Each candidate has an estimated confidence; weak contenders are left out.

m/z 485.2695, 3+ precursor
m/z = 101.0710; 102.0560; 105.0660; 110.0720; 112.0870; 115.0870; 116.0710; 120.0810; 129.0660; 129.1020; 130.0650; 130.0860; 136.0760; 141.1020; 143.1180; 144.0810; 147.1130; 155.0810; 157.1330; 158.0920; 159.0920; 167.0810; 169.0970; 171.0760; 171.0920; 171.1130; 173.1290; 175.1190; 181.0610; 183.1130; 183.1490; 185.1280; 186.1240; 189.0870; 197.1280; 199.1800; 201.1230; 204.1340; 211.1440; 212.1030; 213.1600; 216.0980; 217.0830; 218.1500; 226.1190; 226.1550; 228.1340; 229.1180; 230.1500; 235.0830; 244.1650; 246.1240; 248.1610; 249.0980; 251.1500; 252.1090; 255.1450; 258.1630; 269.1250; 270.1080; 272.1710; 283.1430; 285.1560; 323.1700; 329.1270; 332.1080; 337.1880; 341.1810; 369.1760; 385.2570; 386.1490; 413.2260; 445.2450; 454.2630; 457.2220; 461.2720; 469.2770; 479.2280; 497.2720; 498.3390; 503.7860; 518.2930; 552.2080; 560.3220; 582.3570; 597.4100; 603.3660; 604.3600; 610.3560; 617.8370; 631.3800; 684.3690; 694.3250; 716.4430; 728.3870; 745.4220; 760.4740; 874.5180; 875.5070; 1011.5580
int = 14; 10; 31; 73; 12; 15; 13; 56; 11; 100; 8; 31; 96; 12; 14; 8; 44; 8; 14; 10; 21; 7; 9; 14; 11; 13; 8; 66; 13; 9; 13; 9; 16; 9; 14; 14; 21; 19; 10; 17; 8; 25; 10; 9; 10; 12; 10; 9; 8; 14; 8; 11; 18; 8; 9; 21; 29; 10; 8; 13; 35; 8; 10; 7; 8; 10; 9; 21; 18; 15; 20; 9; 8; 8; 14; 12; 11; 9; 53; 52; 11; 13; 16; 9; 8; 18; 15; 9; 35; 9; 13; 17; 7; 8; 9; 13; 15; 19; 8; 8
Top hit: SQVQHNYVLLPR
Probability: 0.99
Could also be: none in contention
Mods: none
Formula: C65H104N20O18
Calculated monoisotopic mass: 1452.7837 Da
Intensity explained: 28%
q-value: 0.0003
Protein: Histone chaperone rtt-106 (rtt-106, Q7S4I9)
Residues: 154-165
Taxon: Neurospora crassa
Interpreted peaks:
  101.0710 Q immonium
  110.0720 H immonium
  112.0870 R-NH3 immonium
  136.0760 Y immonium
  158.0920 y1-NH3+
  175.1190 y1+
  216.0980 b2+
  255.1450 y2-NH3+
  272.1710 y2+
  385.2570 y3+
  498.3390 y4+
  597.4100 y5+
  694.3250 b6+
  760.4740 y6+
  874.5180 y7+
  1011.5580 y8+

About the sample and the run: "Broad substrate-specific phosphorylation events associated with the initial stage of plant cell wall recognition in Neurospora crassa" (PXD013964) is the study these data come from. The biological material was derived from Neurospora crassa. The sample: strain: FGSC 2489; genotype: wild type; medium: Vogel's salts, pre-grown on 2% sucrose; treatment: glucomannodextrins; dose: 2 mM; time: 2 minute. The sample was digested using trypsin. Data were collected on Q Exactive.